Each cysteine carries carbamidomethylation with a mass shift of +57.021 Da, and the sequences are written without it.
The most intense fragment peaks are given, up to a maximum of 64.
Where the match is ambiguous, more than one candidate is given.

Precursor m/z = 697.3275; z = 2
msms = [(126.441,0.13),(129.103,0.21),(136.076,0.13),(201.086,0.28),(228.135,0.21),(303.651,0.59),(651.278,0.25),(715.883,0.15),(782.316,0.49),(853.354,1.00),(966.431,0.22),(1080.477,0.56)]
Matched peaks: {"y5": 651.28, "y6": 782.32, "y7": 853.35, "y8": 966.43, "y9": 1080.48, "b2": 201.09, "IN internal": 228.14}
Shortlist:
1. EAINLAMSEEMR: 99%
Modifications: none
Calculated mass: 1392.6377 Da
Share of listed intensity explained: 71%
Bond coverage: 6 of 11
Protein match: Alpha-ketoacid dehydrogenase subunit beta (IGS65_008295, A0AAX1K1N5)
Residues: 11-22
Taxon: Streptococcus mutans
Measured neutral mass: 1392.640 Da

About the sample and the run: Sample: Streptococcus mutans serotype C. Sample details: material: cytoplasmic membrane; medium: Terleckyj defined medium; genotype: sfp deletion. Cleavage enzyme: trypsin. Which instrument? Q Exactive HF.